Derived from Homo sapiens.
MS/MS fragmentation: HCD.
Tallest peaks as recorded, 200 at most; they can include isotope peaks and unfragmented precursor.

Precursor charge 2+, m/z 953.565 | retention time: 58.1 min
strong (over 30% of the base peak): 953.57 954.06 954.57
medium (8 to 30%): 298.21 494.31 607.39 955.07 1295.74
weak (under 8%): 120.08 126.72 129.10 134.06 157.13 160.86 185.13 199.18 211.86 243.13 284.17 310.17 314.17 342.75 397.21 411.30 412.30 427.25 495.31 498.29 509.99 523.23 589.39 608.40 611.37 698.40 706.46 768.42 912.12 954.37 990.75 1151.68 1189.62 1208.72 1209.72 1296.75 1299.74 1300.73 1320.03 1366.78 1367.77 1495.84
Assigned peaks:
  284.17 y2
  494.31 y4
  607.39 y5
  706.46 y6
  1151.68 y11
  1208.72 y12
  1295.74 y13
  1366.78 y14
  1495.84 y15
  185.13 b2
  298.21 b3
  411.30 b4
  611.37 b6
  698.40 b7
  1299.74 b14
  129.10 y1-H2O
  157.13 a2
  953.57 precursor++
  243.13 internal IE
  314.17 internal IEA
  427.25 internal IIEA
  120.08 imm(F)
  495.31 y4 isotope
  608.40 y5 isotope
  954.06 precursor++ isotope
  954.57 precursor++ 2nd isotope
  955.07 precursor++ 3rd isotope
  1209.72 y12 isotope
  1296.75 y13 isotope
  1367.77 y14 isotope
Call: AIIIEASGGGAFLVLPLHK
Confidence: high
Formula: C90H148N22O23; Intensity explained: 91%; Backbone bonds with an ion: 11 of 18; Protein's organism: Homo sapiens